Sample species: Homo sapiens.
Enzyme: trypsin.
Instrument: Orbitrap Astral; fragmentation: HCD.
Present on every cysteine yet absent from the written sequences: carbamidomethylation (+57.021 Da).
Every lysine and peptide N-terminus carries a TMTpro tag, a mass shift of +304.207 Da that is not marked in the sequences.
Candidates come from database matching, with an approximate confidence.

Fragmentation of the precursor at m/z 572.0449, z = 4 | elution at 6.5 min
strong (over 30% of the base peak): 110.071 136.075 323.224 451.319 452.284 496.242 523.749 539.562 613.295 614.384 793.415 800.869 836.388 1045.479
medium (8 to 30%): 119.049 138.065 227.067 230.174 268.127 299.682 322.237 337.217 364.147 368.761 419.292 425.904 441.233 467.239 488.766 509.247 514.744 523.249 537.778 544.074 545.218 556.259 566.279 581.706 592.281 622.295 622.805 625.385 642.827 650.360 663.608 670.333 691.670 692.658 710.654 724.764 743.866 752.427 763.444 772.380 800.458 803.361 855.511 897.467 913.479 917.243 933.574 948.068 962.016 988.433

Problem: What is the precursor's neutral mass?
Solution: 2284.150 Da; that is (m/z − 1.00728) times 4.

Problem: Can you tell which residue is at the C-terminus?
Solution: K, that is, lysine.

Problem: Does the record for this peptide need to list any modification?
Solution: No modifications to list.

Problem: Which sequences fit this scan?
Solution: FPEDHDPTIEDAYK
Certainty: 99%

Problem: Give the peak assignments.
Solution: 110.071 = imm H, 136.075 = imm Y, 441.233 = PTIE internal, 451.319 = y1, 452.284 = b1, 523.249 = b6²⁺, 556.259 = PTIED internal, 613.295 = b8-H2O²⁺, 614.384 = y2, 622.295 = b8²⁺, 793.415 = b4, 800.458 = y4, 800.869 = b11²⁺, 836.388 = b12²⁺, 1045.479 = b6

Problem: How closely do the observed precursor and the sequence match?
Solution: theoretical_mz=572.0450; error=-0.2 ppm.